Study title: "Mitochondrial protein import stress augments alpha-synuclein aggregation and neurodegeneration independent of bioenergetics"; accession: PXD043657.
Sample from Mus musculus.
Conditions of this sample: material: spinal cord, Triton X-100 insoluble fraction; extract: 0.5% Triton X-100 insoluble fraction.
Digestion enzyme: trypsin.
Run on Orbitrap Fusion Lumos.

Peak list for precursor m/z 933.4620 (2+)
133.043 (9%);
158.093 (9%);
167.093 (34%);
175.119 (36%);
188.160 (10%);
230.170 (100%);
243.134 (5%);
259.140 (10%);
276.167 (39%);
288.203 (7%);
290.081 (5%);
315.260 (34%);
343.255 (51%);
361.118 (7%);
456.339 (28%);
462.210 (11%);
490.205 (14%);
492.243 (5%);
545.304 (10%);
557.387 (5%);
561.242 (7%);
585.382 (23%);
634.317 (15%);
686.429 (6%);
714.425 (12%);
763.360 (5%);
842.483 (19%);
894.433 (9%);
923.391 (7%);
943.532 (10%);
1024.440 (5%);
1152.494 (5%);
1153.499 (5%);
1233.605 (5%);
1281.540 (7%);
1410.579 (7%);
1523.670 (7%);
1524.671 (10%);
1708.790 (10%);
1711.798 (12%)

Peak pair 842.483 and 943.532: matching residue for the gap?
Here the gap is 101.049, a match for threonine (T) with its residue mass of 101.048.

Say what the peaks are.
{"y(1) +R": 175.119, "y(2) +T": 276.167, "y(4) +SE": 492.243, "y(6) +AA": 634.317, "y(7) +E": 763.360, "y(8) +C[Carbamidomethyl]": 923.391, "y(9) +T": 1024.440, "y(10) +Q": 1152.494, "y(11) +E": 1281.540, "y(12) +E": 1410.579, "y(13) +L": 1523.670, "b(1) +[TMT6plex]-L": 343.255, "b(2) +L": 456.339, "b(3) +E": 585.382, "b(4) +E": 714.425, "b(5) +Q": 842.483, "b(6) +T": 943.532, "y(1)-NH3": 158.093, "y(2)-NH3": 259.140, "a(1)": 315.260, "a(3)": 557.387, "a(4)": 686.429, "internal LE": 243.134, "internal C[Carbamidomethyl]E": 290.081, "internal C[Carbamidomethyl]EA": 361.118, "immonium C(cam)": 133.043, "tag ion": 230.170, "y(10) M+1": 1153.499, "y(13) M+1": 1524.671}

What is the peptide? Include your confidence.
[TMT6plex]-LLEEQTC[Carbamidomethyl]EAASETR (prob. 0.99)

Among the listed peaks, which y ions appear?
y1, y2, y4, y6, y7, y8, y9, y10, y11, y12 and y13.

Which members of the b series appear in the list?
b1, b2, b3, b4, b5 and b6.